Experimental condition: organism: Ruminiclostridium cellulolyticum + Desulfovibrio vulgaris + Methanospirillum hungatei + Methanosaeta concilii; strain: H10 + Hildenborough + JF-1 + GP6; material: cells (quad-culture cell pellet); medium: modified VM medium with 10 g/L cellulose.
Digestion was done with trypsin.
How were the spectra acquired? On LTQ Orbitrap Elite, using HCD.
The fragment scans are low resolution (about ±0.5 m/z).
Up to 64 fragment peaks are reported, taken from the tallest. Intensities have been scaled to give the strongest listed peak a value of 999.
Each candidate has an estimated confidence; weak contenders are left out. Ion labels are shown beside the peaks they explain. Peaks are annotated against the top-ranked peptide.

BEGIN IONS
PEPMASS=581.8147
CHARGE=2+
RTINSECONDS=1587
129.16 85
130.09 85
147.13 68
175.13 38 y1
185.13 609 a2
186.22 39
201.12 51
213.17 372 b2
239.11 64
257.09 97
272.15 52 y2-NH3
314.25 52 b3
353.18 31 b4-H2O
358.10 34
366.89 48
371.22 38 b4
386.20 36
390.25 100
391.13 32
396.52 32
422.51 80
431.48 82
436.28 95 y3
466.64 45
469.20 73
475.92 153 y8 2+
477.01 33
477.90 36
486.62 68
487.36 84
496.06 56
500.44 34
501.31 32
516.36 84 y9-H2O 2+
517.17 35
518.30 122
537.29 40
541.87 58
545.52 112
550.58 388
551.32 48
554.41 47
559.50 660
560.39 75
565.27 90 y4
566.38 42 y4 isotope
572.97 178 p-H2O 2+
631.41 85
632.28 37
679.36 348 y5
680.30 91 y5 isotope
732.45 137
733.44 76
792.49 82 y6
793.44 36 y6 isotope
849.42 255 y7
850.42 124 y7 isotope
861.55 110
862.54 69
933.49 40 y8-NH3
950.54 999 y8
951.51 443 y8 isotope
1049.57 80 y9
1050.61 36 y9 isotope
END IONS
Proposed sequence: IVTGINEFNR, probability 99%
Modified residues: none; Monoisotopic mass: 1161.6142 Da; Error: +0.5 ppm; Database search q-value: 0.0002; Measured neutral mass: 1161.615 Da; Stretches of unproven order: F8-N9